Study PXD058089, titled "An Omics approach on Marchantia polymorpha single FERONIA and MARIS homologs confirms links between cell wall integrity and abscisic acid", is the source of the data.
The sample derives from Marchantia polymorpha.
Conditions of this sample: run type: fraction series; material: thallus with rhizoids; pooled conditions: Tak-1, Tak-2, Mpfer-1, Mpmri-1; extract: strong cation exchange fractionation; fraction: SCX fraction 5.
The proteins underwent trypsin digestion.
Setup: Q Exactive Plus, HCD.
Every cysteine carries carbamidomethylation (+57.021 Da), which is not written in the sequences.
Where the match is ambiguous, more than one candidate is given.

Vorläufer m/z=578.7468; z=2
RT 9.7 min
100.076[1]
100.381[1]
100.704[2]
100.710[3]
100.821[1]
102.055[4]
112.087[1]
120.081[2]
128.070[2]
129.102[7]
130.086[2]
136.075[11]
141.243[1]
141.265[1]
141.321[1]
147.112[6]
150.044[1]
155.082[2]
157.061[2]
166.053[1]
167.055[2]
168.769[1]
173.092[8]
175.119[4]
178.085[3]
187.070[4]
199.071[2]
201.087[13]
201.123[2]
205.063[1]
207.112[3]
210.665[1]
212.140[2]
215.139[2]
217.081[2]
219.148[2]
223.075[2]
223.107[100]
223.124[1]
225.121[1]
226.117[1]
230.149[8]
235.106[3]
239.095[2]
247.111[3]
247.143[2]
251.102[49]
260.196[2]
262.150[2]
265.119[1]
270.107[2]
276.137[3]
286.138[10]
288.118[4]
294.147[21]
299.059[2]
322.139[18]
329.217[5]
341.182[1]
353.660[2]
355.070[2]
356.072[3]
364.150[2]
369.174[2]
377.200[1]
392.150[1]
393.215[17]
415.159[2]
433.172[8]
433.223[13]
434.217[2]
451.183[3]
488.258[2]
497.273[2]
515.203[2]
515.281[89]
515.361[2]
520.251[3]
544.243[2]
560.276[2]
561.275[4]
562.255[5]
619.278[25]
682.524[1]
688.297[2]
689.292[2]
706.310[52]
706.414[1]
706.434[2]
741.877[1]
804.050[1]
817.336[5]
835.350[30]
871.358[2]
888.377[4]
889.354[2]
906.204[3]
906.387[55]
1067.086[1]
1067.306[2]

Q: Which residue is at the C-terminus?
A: Arginine [R].

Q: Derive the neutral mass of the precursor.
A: Neutral mass = 2 × (m/z − 1.00728) = 1155.479 Da.

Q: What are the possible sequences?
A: SYAESGEGNSR [high]

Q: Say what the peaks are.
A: 102.055 immonium E | 112.087 immonium R-NH3 | 136.075 immonium Y | 173.092 AE-CO internal | 175.119 y1 | 187.070 GE internal | 199.071 ES-H2O internal | 201.087 AE internal | 207.112 YA-CO internal | 217.081 ES internal | 223.107 a2 | 235.106 YA internal | 251.102 b2 | 262.150 y2 | 270.107 AES-H2O internal | 288.118 AES internal | 294.147 a3 | 322.139 b3 | 353.660 y7(2+) | 364.150 YAE internal | 433.172 b4-H2O | 451.183 b4 | 544.243 y5-H2O | 562.255 y5 | 619.278 y6 | 688.297 y7-H2O | 706.310 y7 | 817.336 y8-H2O | 835.350 y8 | 888.377 y9-H2O | 889.354 y9-NH3 | 906.387 y9

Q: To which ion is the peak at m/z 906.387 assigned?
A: The ion observed at m/z 906.387 is y9. It represents the last 9 residues (AESGEGNSR), charge 1+.

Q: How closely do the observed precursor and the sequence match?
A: The theoretical value, m/z 578.7469, yields a relative error of -0.2 ppm.

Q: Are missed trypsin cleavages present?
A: No.

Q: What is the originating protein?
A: Uncharacterized protein (AXG93_441s1190, A0A176W2S6), residues 203 to 213; the same sequence is also encoded elsewhere (other genes: 1).